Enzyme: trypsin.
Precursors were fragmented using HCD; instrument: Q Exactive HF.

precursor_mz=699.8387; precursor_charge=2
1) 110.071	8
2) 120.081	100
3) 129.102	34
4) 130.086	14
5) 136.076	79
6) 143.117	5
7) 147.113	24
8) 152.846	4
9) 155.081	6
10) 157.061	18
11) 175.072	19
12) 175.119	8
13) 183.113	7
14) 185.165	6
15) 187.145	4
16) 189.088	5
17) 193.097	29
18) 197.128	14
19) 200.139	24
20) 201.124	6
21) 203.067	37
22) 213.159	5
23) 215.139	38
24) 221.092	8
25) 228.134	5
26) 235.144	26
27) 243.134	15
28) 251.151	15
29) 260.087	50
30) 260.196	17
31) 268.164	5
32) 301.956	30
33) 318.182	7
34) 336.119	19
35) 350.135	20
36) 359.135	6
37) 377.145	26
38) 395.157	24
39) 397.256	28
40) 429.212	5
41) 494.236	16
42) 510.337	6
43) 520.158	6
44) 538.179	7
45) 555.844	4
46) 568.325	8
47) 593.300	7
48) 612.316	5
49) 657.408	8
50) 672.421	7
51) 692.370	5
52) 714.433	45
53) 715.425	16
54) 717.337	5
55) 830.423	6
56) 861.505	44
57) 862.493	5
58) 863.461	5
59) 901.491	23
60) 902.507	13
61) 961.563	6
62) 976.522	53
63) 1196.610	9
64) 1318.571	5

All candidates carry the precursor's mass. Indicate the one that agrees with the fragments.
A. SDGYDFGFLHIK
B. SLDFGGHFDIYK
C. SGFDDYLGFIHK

Candidate A.

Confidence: high
Annotation:
- 110.07: imm(H)
- 120.08: imm(F)
- 129.10: y1-H2O
- 130.09: y1-NH3
- 136.08: imm(Y)
- 147.11: y1
- 175.07: a2
- 193.10: GY-CO internal
- 203.07: b2
- 221.09: GY internal
- 251.15: LH internal
- 260.09: b3
- 260.20: y2
- 318.18: GFL internal
- 336.12: DGY internal
- 397.26: y3
- 510.34: y4
- 520.16: b5-H2O
- 538.18: b5
- 657.41: y5
- 714.43: y6
- 861.51: y7
- 976.52: y8
- 1196.61: y10